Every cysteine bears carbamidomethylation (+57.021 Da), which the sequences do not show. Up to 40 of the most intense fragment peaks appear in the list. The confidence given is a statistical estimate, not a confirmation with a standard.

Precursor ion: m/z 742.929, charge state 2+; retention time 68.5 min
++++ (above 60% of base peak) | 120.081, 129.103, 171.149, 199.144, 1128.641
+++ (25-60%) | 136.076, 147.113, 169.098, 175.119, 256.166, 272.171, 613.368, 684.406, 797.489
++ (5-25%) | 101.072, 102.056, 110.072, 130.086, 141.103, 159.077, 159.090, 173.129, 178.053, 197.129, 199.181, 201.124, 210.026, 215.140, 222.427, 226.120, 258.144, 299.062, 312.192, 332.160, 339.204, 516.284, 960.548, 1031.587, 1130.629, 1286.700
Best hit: VVGTPAYLAPEVLR
P(correct): 0.99
Chemical formula: C69H113N17O19 | Bond coverage: 9 of 13 | Residues the ladder does not order: P10-L13
Annotated peaks:
E immonium	102.056
Y immonium	136.076
internal PA-CO	141.103
internal GT	159.077
internal PA	169.098
a_2	171.149
y_1	175.119
b_2	199.144
b_3	256.166
internal VGT	258.144
internal PAY	332.160
b_4-H2O	339.204
internal PAYLA	516.284
y_5	613.368
y_6	684.406
y_7	797.489
y_8	960.548
y_9	1031.587
y_10	1128.641
y_12	1286.700

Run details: In terms of species, the sample is from Homo sapiens. Conditions of this sample: material: colon tissue; method: LC-MS/MS, Q Exactive HF. Fragmentation: HCD.